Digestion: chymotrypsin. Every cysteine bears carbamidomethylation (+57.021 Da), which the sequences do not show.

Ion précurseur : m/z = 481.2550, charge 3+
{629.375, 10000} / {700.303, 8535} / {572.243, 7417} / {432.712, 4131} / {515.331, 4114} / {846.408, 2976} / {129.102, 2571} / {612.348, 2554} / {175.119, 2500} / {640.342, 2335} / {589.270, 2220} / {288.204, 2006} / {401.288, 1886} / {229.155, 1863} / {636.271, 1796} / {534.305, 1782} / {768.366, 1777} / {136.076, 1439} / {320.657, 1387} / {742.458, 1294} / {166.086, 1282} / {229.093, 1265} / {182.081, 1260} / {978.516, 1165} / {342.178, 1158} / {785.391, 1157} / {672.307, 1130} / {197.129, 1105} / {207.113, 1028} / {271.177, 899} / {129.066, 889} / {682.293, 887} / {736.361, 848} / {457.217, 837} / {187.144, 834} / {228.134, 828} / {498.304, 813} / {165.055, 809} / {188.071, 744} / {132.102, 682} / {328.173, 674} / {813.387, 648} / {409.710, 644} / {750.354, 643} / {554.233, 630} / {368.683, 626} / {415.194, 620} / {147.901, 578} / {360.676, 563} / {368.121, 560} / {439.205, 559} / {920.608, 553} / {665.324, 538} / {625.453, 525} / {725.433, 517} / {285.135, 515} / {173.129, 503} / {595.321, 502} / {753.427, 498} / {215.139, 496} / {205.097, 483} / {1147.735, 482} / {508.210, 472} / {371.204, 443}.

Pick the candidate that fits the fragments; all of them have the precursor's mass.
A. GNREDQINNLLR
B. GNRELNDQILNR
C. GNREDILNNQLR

Option A: GNREDQINNLLR. For the b and y ions, the match counts are 11 for A, 4 for B and 5 for C.

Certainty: 0.99
Labelled peaks:
629.38	y5
700.30	b6
572.24	b5
515.33	y4
612.35	y5-NH3
175.12	y1
288.20	y2
401.29	y3
742.46	y6
229.09	int. NN
342.18	int. INN
785.39	a7
672.31	a6
271.18	y2-NH3
682.29	b6-H2O
457.22	b4
228.13	int. IN
498.30	y4-NH3
328.17	b3
813.39	b7
554.23	b5-H2O
439.21	b4-H2O
725.43	y6-NH3